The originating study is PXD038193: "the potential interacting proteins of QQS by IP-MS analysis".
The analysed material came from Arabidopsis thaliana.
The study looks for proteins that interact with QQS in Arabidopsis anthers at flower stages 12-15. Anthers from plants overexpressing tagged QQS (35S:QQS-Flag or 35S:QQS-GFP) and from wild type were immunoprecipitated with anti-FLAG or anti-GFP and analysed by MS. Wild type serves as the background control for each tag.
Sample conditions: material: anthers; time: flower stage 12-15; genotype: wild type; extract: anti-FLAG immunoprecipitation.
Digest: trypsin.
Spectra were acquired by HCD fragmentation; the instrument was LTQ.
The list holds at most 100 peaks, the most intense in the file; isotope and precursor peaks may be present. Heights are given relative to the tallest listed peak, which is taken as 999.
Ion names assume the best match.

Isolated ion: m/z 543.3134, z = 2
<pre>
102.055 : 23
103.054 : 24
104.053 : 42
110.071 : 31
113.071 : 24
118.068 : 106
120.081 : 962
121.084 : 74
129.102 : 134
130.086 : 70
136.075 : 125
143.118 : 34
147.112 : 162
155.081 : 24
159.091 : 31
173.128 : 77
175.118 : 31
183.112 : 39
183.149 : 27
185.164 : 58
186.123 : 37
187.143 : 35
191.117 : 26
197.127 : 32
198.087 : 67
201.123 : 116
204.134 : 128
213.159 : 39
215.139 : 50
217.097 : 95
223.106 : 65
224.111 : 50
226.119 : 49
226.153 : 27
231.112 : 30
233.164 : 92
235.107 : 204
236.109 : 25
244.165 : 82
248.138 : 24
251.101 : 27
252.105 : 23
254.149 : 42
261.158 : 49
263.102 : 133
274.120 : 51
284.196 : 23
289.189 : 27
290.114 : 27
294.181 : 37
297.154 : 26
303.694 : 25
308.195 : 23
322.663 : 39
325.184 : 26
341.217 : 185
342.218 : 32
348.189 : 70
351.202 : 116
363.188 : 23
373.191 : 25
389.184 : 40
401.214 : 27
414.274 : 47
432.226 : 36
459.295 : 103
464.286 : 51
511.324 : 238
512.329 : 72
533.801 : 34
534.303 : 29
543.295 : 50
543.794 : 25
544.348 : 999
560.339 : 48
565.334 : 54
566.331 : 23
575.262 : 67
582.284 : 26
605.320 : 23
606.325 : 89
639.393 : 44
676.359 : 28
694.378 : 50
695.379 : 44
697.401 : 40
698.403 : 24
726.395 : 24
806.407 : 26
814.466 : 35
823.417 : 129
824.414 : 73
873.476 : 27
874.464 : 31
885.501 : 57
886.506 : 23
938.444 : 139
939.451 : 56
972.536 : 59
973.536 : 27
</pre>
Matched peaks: 147.112 [y1 +K], 244.165 [y2 +P], 814.466 [y8], 885.501 [y9 +A], 972.536 [y10 +S], 201.123 [b2 +IS], 129.102 [y1-H2O], 130.086 [y1-NH3], 226.153 [y2-H2O], 726.395 [y7-NH3], 183.112 [b2-H2O], 254.149 [b3-H2O], 325.184 [b4-H2O], 173.128 [a2], 886.506 [y9 iso1], 973.536 [y10 iso1]
Best hit: ISAADLSLAPK (very likely, 90%)
Formula: C48H84N12O16
Intensity explained: 13%
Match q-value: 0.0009
Measured neutral mass: 1084.612 Da
Likely co-fragmented peptide: FDEETLGFK, charge 2, m/z 543.26; its peaks: 263.102 [b2], 294.181 [y2], 351.202 [y3], 464.286 [y4], 565.334 [y5], 694.378 [y6], 823.417 [y7], 938.444 [y8]